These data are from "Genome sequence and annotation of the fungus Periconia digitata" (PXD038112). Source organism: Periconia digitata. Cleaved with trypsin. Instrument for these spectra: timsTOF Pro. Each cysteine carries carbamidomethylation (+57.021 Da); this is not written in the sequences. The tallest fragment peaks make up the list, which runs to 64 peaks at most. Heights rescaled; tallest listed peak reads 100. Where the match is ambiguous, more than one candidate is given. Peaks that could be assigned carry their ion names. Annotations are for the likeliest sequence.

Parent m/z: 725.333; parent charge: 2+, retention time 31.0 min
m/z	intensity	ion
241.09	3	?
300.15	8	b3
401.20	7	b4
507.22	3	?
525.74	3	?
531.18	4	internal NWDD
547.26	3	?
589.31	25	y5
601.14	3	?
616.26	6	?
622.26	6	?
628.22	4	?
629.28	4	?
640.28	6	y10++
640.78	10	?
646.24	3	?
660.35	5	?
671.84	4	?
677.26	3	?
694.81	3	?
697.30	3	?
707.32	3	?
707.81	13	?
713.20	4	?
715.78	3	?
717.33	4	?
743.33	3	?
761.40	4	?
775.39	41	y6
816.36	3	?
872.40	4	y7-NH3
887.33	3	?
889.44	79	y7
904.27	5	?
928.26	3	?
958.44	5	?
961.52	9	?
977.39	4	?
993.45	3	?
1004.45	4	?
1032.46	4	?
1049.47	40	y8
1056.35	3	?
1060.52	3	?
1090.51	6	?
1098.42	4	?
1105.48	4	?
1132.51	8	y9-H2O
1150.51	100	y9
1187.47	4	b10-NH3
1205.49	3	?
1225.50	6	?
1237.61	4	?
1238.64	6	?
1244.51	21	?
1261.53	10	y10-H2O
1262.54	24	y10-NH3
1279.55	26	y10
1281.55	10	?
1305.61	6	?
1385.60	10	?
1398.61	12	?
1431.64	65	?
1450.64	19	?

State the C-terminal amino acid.
That is lysine (K).

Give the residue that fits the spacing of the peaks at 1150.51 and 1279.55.
Between the peaks lies a gap of 129.04, matching glutamate (E), for which the residue mass is 129.04.

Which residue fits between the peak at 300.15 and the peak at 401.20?
gap=101.05; residue=threonine (T); residue mass=101.05

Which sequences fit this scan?
* GIETCNWDDLVK [confident]
Another precursor seems to contribute: IVFETVTSDTPLK (2+), giving 660.35 y6; 761.40 y7; 961.52 y9; 1237.61 y11